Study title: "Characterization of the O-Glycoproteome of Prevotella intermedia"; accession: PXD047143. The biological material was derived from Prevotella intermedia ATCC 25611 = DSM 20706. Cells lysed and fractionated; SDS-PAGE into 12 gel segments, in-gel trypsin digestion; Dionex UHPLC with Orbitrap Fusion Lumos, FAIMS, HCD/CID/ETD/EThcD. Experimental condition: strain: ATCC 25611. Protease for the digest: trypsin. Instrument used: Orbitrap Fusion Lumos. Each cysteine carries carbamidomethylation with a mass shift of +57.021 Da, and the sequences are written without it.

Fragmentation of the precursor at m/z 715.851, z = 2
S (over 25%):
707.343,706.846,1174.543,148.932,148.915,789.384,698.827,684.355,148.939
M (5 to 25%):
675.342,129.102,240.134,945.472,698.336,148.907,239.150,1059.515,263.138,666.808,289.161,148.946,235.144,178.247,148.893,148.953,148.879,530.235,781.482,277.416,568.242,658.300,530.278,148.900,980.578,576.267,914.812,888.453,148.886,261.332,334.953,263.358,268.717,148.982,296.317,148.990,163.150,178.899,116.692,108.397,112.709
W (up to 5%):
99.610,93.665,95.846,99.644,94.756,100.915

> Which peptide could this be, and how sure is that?
#1 QKDNGVNGSIENR	0.99

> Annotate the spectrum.
707.34 precursor-NH3 2+; 706.85 precursor-H2O 2+; 1174.54 y11; 789.38 y7; 675.34 y6; 240.13 b2-NH3; 945.47 y9; 239.15 b2-H2O; 1059.52 y10; 289.16 y2; 888.45 y8

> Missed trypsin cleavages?
The enzyme failed to cut after K2, giving a count of 1.

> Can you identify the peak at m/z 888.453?
What appears at m/z 888.453 is y8, namely the last 8 residues (VNGSIENR), charge 1+.